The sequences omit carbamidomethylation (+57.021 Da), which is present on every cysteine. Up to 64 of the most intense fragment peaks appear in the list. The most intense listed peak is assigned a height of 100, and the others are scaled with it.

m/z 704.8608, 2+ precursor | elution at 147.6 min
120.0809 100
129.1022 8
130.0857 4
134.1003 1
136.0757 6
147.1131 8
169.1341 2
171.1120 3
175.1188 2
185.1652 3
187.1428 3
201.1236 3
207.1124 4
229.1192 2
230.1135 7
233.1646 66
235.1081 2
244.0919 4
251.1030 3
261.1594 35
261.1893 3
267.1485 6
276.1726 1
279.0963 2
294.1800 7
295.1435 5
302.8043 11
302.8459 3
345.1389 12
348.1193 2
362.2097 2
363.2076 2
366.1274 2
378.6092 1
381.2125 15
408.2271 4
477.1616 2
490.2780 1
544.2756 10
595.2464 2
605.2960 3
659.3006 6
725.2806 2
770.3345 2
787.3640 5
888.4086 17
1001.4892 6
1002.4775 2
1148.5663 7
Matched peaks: {"y(1) +K": 147.1131, "y(2) +F": 294.1800, "y(3) +S": 381.2125, "y(4) +Y": 544.2756, "y(5) +D": 659.3006, "y(6) +Q": 787.3640, "y(7) +T": 888.4086, "y(8) +I": 1001.4892, "y(9) +F": 1148.5663, "b(2) +LF": 261.1594, "b(3) +F": 408.2271, "y(1)-H2O": 129.1022, "y(1)-NH3": 130.0857, "y(2)-H2O": 276.1726, "y(3)-H2O": 363.2076, "y(6)-NH3": 770.3345, "a(2)": 233.1646, "int SF-CO": 207.1124, "int TQ": 230.1135, "int SF": 235.1081, "int QD": 244.0919, "int YS": 251.1030, "int FF-CO": 267.1485, "int DY": 279.0963, "int FF": 295.1435, "int TQD": 345.1389, "int DYS-H2O": 348.1193, "int FIT": 362.2097, "int DYS": 366.1274, "imm. F": 120.0809, "imm. Y": 136.0757}
Top hit: LFFITQDYSFK - 99%
Mods: none
Elemental formula: C70H97N13O18
Precursor error: -0.3 ppm
Share of listed intensity explained: 88%
Backbone bonds with an ion: 9 of 10
Organism: Proteus mirabilis

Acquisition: Organisms in this study: Candida albicans and Proteus mirabilis HI4320. Conditions of this sample: strain: HI4320; medium: KBM cell culture medium; treatment: none (unconditioned medium); time: 5 h. Proteins were proteolysed with trypsin. The mass spectrometer used for acquisition was Q Exactive HF.